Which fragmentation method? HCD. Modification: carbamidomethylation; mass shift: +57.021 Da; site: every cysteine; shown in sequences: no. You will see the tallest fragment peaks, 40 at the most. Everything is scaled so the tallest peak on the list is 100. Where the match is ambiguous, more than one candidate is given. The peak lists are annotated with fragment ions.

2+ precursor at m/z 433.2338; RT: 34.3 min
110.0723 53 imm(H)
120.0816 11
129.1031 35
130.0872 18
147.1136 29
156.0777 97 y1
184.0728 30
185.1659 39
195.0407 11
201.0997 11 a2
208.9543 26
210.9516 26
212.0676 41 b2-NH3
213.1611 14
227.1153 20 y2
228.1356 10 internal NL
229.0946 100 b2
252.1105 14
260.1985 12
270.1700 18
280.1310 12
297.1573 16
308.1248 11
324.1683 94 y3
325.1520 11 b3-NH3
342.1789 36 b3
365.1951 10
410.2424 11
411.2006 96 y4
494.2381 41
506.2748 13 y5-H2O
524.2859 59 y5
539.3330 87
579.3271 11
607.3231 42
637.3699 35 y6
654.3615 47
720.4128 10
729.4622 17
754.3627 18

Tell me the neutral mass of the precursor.
Result 864.453 Da; calc: (m/z − 1.00728) × 2.

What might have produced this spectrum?
#1 NNLLSPAH [99%]

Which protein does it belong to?
RCC1 and BTB domain-containing protein 1 (RCBTB1, Q8NDN9), residues 271 to 278.

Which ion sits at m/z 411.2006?
The identity of the m/z 411.2006 peak is y4: the last 4 residues (SPAH), charge 1+.

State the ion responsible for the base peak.
What appears at m/z 229.0946 is b2, namely the first 2 residues (NN), charge 1+.